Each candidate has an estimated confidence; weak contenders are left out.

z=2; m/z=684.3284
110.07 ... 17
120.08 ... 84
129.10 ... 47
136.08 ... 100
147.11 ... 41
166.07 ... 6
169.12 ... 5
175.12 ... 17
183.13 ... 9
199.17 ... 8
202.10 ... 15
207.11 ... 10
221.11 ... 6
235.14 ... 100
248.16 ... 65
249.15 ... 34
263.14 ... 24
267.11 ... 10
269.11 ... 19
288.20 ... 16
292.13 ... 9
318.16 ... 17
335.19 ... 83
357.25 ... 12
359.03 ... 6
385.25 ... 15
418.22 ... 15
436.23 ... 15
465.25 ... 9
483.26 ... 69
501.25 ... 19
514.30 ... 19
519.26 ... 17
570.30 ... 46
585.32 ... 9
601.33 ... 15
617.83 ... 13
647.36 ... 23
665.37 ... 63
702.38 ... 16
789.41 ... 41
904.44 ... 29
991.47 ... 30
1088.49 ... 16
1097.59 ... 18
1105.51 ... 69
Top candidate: YVNSDSTSPELR (99%)
Formula: C57H90N16O23 | Monoisotopic mass: 1366.6365 Da | Precursor error: +4.2 ppm | Intensity explained: 28% | Cleavages seen: 8 of 11 | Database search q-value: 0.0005 | Source protein: Paired amphipathic helix protein Sin3a (SIN3A, E1BX21) | Location: 1106-1117 | Species: Gallus gallus | Precursor neutral mass: 1366.642 Da
Explained peaks: 136.08 Y immonium | 1105.51 y10 | 789.41 y7 | 991.47 y9 | 904.44 y8 | 263.14 b2 | 514.30 y4 | 702.38 y6 | 1088.49 y10-NH3 | 288.20 y2 | 601.33 y5

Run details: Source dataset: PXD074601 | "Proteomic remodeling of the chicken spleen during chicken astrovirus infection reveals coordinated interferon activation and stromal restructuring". Source species: Gallus gallus. Sample details: strain: specific-pathogen-free White Leghorn; material: spleen; time: 4 days post-infection. Proteins were digested with trypsin. Measurements were performed with Q Exactive as the instrument.